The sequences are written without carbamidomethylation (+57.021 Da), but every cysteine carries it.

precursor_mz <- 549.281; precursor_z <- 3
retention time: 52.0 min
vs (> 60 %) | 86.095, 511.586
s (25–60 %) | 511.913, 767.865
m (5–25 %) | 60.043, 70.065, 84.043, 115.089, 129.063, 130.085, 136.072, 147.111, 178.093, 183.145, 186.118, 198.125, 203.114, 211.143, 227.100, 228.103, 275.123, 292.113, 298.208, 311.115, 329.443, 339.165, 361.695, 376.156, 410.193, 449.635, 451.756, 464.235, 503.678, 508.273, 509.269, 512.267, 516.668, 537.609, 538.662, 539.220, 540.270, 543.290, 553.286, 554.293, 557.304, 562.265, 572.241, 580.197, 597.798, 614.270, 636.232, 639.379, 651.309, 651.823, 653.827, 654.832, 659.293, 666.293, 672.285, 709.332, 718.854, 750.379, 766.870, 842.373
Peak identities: 147.111 [y1 +K]; 508.273 [y4 +YPT]; 540.270 [y9²⁺]; 653.827 [y11²⁺ +LN]; 766.870 [y13²⁺ +PE]; 511.586 [y13³⁺]; 211.143 [b2 +LP]; 512.267 [b9²⁺]; 651.309 [b11²⁺ +DY]; 130.085 [y1-NH3]; 709.332 [y12-H2O²⁺]; 70.065 [P immonium]; 84.043 [E-H2O immonium]; 86.095 [L/I immonium]
Top candidate: LPELNVYGHDYPTK
How sure: very high, 99%
Could also be: nothing close
PTMs: none
Molecular formula: C76H112N18O23
Calculated monoisotopic mass: 1644.8148 Da
Share of listed intensity explained: 33%
Backbone bonds with an ion: 8 of 13
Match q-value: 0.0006
From protein: UDP-glucose 4-epimerase (L484_010554, W9SZ80)

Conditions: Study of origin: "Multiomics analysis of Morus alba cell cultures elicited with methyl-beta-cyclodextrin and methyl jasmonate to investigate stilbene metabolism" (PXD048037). The biological material was derived from Morus alba. Sample conditions: material: suspension culture cells; extract: total protein, phenol extraction, tryptic digest; time: 48 h. Protease: trypsin. How were the spectra acquired? On 6550 iFunnel Q-TOF LC/MS, using CID.